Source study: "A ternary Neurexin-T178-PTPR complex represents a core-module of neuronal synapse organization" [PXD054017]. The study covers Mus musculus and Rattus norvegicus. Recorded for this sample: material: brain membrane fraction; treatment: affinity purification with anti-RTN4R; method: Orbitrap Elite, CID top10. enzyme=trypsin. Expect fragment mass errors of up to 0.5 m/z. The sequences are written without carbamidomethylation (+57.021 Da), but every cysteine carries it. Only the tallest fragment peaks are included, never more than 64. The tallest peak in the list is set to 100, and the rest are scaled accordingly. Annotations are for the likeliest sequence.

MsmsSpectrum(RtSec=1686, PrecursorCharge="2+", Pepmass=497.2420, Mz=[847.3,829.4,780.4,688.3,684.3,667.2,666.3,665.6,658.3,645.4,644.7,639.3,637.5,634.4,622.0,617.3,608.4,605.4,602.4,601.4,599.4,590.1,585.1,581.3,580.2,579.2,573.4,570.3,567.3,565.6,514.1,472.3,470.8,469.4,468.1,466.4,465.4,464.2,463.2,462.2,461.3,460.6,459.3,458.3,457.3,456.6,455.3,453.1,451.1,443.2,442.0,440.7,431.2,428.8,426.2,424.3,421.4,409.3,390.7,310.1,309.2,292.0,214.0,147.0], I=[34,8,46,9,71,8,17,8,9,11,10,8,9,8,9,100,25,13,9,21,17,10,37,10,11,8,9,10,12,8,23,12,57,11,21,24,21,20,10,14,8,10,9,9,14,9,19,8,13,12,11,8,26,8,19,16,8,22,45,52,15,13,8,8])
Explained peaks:
* 147.0 = y1
* 310.1 = y2
* 409.3 = y3
* 617.3 = y5
* 309.2 = y5^2
* 780.4 = y6
* 390.7 = y6^2
* 426.2 = y7^2
* 214.0 = b2
* 585.1 = b5
* 684.3 = b6
* 847.3 = b7
* 567.3 = b5-H2O
* 666.3 = b6-H2O
* 829.4 = b7-H2O
Proposed sequence: [Formyl]-NAYHAVYK [90%]
Modified residues: formylation on the N-terminus
Molecular formula: C46H64N12O13
Theoretical neutral mass: 992.4716 Da
Mass error: -2.1 ppm
Explained intensity: 43%
Bond coverage: 6 of 7
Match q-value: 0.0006